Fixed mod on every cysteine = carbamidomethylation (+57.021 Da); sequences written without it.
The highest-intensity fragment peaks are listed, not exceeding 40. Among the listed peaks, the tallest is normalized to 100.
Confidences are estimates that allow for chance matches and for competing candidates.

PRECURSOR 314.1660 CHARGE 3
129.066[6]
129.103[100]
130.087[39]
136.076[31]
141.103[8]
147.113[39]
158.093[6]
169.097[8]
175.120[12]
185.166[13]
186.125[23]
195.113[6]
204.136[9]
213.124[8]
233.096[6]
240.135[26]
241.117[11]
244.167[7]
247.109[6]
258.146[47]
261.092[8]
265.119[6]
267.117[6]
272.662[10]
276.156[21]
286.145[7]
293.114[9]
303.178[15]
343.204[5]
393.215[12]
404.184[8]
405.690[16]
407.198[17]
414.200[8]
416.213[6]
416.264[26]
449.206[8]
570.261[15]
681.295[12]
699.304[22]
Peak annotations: 147.113 y1 +K, 276.156 y2 +E, 407.198 y3 +M, 570.261 y4 +Y, 699.304 y5 +E, 414.200 y6 2+ +K, 129.103 y1-H2O, 130.087 y1-NH3, 258.146 y2-H2O, 681.295 y5-H2O, 405.690 y6-NH3 2+, 233.096 ME-CO internal, 261.092 ME internal, 265.119 EY-CO internal, 293.114 EY internal, 136.076 Y immonium
Ranking:
1) IKEYMEK	near certain
Mods: none
Molecular formula: C42H69N9O13S
Calculated mass: 939.4736 Da
Precursor error: +2.8 ppm
Explained intensity: 61%
Cleavages seen: 6 of 6
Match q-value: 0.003

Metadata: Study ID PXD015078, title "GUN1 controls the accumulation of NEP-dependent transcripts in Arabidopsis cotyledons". The analysed material came from Arabidopsis thaliana. Recorded for this sample: strain: Col-0; genotype: wild type; material: seedlings (cotyledons); treatment: none (no lincomycin); time: 6 days after sowing; extract: soluble protein fraction. The sample was digested using trypsin. Measured on Q Exactive.